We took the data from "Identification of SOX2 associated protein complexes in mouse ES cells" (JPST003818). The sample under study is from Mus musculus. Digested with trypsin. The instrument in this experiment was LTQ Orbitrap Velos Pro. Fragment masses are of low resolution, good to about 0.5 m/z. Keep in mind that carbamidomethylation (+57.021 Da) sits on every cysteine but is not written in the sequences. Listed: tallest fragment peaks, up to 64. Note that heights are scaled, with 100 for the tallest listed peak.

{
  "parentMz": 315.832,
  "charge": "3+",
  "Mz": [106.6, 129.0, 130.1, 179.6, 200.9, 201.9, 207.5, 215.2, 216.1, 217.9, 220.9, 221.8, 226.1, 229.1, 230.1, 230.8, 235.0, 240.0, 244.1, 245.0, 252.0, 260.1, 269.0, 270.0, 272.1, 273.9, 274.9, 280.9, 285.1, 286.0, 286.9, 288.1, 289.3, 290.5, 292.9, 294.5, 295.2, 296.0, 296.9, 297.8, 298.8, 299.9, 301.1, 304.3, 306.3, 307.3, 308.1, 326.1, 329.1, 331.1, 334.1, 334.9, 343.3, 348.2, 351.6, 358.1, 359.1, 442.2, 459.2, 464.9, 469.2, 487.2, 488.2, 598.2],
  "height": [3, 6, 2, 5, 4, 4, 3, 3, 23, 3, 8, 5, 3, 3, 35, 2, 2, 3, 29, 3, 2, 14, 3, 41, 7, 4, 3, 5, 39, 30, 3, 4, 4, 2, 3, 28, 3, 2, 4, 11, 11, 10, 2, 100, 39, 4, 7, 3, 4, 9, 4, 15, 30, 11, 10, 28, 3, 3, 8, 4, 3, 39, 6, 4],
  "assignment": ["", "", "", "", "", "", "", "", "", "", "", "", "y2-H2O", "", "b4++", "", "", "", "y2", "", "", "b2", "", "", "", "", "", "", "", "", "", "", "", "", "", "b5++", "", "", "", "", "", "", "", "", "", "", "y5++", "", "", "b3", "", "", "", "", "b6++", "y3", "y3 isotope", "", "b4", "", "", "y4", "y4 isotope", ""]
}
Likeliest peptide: KMAQENPK
Certainty: 0.95
Could also be: none
Modifications: none; Monoisotopic mass: 944.4750 Da; Backbone bonds with an ion: 5 of 7; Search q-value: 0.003; Stretches of unproven order: K1-M2, P7-K8